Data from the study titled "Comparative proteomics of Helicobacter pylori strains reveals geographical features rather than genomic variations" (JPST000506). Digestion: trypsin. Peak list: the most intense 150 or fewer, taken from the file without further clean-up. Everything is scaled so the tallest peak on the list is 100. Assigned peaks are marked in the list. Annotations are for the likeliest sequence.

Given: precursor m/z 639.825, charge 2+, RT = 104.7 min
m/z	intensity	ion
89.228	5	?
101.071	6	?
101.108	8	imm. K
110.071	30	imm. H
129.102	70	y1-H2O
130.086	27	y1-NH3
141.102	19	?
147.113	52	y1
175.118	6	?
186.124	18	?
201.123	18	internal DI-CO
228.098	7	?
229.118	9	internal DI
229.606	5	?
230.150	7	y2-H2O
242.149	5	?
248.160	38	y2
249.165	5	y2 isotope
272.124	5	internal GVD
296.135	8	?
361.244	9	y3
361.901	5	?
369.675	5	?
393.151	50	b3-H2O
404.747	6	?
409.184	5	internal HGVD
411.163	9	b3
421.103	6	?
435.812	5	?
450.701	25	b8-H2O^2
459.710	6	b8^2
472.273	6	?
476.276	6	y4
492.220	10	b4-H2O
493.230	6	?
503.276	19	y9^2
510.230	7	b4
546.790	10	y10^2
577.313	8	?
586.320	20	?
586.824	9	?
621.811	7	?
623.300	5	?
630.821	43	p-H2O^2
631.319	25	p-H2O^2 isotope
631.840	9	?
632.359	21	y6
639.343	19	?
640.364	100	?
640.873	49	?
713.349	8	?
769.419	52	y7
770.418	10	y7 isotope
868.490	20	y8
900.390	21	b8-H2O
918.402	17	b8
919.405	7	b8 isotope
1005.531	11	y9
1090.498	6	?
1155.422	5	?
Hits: {"[Carbamidomethyl]-ESHVHGVDITK": 0.45, "E[Carbamidomethyl]SHVHGVDITK": 0.40}
These differ only in where the modification sits.
Organism: Helicobacter pylori | Precursor neutral mass: 1277.635 Da